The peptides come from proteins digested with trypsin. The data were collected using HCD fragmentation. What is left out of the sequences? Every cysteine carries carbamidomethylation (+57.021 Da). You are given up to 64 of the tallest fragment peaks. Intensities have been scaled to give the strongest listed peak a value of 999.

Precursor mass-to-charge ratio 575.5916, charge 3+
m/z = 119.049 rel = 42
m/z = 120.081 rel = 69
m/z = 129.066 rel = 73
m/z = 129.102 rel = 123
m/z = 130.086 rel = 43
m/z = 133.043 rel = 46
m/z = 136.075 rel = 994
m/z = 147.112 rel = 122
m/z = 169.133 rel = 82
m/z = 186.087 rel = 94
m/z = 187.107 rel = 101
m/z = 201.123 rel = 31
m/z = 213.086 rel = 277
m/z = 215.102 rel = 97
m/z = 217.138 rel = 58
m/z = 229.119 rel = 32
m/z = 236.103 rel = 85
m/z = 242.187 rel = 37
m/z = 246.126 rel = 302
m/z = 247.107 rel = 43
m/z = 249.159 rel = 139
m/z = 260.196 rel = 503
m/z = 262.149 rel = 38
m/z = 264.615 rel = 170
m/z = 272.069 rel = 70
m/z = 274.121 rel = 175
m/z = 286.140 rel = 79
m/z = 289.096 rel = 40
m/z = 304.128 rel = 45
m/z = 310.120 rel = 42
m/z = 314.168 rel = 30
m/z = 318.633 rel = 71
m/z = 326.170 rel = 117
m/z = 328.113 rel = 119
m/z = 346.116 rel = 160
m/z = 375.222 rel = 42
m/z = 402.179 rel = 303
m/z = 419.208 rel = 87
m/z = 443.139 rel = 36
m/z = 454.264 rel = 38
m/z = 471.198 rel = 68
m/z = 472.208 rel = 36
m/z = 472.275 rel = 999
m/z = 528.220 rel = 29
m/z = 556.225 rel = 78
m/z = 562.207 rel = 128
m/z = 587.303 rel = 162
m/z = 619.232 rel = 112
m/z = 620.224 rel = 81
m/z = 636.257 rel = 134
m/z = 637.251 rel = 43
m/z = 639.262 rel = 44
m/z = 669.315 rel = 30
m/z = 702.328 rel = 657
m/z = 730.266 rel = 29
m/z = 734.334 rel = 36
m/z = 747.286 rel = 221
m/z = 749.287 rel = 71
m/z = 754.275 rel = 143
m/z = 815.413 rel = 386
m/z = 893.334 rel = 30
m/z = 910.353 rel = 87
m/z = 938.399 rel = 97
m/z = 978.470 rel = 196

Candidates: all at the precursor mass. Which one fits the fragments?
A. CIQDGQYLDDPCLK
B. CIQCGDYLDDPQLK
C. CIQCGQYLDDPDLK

C
A count of matched b and y ions gives 4 for A, 6 for B and 14 for C.

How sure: very strong
Assignments: y1-H2O (129.102), y1-NH3 (130.086), a1 (133.043), imm Y (136.075), y1 (147.112), int GQ (186.087), int LD-CO (201.123), int DP (213.086), int LD (229.119), y2-H2O (242.187), a2 (246.126), y2 (260.196), b2 (274.121), int QC (289.096), int PDL (326.170), int DDP (328.113), int QCG (346.116), y3 (375.222), b3 (402.179), int DDPD (443.139), y4-H2O (454.264), y4 (472.275), b4 (562.207), y5 (587.303), b5 (619.232), y6 (702.328), b6-NH3 (730.266), b6 (747.286), y7 (815.413), b7 (910.353), y8 (978.470)